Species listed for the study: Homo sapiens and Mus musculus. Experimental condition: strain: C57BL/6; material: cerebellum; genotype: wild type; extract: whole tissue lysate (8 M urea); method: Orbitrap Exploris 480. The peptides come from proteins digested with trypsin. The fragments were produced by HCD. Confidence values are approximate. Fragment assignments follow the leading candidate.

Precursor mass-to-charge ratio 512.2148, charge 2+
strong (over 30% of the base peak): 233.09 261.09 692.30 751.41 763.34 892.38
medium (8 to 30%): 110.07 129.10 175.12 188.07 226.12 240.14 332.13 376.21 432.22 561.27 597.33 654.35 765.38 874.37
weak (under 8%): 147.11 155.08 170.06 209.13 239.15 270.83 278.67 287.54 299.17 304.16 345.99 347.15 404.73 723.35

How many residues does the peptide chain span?
8 residues in total.

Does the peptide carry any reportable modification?
None to report.

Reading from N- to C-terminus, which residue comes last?
R (arginine).

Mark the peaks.
175.12: y1 | 233.09: a2 | 261.09: b2 | 304.16: y2 | 332.13: b3 | 432.22: y3 | 561.27: y4 | 692.30: y5 | 763.34: y6 | 874.37: y7-18 | 892.38: y7

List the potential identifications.
MEAMEQER
Match probability: 99%

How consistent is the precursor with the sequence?
Against the calculated m/z of 512.2153, the error is -1.0 ppm.